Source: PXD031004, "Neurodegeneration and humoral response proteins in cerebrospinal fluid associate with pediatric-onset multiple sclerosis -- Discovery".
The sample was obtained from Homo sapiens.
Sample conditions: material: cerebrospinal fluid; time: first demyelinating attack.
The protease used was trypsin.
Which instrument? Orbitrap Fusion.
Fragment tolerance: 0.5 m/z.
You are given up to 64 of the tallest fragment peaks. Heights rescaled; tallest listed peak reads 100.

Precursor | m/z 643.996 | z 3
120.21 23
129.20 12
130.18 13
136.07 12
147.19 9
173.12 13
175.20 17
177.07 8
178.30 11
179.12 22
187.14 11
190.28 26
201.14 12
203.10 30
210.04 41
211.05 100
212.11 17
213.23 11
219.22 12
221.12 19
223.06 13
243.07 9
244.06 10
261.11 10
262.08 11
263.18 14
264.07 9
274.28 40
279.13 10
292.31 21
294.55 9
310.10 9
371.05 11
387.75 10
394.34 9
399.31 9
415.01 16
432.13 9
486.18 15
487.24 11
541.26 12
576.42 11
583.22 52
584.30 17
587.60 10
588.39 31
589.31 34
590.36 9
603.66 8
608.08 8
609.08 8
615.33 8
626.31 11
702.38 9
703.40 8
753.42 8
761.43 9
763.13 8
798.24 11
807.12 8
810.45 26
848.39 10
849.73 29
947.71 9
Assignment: EMQVASDLFVGGIPPDVR
Match probability: 0.90
Calculated mass: 1928.9666 Da
Bonds covered: 8 of 17
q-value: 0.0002
Precursor neutral mass: 1928.966 Da
Residues the ladder does not order: E1-M2, Q3-D7, L8-V10, G12-I13, P15-D16
Fragment assignments: 175.20 y(1) +R, 274.28 y(2) +V, 486.18 y(4) +PD, 583.22 y(5) +P, 753.42 y(7) +GI, 810.45 y(8) +G, 261.11 b(2) +EM, 761.43 b(7), 589.31 b(11)++, 243.07 b(2)-H2O, 541.26 b(5)-H2O, 120.21 immonium F, 584.30 y(5) 13C